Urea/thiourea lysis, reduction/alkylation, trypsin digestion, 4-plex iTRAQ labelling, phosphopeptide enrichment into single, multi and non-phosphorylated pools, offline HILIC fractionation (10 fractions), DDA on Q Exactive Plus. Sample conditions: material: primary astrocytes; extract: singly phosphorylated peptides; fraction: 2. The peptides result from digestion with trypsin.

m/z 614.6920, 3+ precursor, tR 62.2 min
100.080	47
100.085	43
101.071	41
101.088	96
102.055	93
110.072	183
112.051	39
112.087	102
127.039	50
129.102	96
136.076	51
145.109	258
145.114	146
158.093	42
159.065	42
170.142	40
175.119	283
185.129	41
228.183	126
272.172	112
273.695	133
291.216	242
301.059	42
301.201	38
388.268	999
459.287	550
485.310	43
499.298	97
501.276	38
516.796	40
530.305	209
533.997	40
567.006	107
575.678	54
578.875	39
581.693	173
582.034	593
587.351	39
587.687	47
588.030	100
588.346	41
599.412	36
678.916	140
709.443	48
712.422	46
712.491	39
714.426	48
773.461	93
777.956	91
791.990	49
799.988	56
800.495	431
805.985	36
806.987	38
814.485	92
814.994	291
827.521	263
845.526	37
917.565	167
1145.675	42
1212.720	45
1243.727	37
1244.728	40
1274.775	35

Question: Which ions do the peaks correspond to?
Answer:
102.055  imm. E
145.109  intact tag
291.216  y1
388.268  y2
459.287  y6 2+
499.298  y3-H2O
516.796  y7 2+
530.305  internal GK[iTRAQ4plex]AE
578.875  b7-H3PO4 2+
582.034  precursor-H3PO4 3+
588.346  y4
599.412  b3-H3PO4
678.916  b9-H3PO4 2+
709.443  y9 2+
712.491  b4-H3PO4
827.521  b5-H3PO4
917.565  y6
1145.675  y8

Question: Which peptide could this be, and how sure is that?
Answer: [iTRAQ4plex]-S[Phospho]IK[iTRAQ4plex]LDGK[iTRAQ4plex]AEPK[iTRAQ4plex] - almost certain

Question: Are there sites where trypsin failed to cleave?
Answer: Yes; the enzyme missed 2, after K3 and K7.

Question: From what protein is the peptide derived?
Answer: Ras GTPase-activating-like protein IQGAP2 (Iqgap2, Q3UQ44), residues 1461 to 1471.

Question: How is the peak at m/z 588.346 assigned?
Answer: The peak at m/z 588.346 is assigned to y4, which represents the last 4 residues (AEPK), charge 1+.